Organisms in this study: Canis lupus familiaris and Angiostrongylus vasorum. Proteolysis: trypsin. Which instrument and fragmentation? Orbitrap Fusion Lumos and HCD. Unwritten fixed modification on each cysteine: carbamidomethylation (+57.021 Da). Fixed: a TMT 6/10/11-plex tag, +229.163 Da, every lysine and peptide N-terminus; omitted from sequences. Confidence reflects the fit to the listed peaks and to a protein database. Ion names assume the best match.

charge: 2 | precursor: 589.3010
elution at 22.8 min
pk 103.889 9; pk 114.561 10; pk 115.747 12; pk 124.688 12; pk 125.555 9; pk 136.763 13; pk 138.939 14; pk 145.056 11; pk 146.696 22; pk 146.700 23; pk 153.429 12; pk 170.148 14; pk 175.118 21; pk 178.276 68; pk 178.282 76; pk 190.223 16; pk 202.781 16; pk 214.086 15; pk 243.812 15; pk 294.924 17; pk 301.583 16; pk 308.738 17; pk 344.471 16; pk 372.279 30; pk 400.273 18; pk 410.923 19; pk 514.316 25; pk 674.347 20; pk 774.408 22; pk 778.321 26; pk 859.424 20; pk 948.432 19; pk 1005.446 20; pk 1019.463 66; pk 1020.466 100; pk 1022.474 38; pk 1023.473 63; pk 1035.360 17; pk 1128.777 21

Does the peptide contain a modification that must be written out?
No.

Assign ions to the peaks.
175.118 y1; 372.279 a2; 400.273 b2; 514.316 b3; 674.347 b4; 778.321 y7; 859.424 b6

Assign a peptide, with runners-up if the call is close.
GINCQGGSR
Chance of being right: 98%

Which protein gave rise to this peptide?
Inhibin subunit beta C (INHBC, A0A8I3N9C1, Canis lupus), residues 236 to 244; it is shared, with other genes numbering 1.

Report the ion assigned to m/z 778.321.
The peak at m/z 778.321 is the ion y7, which here means the last 7 residues (NCQGGSR), charge 1+.

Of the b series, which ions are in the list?
b2, b3, b4 and b6.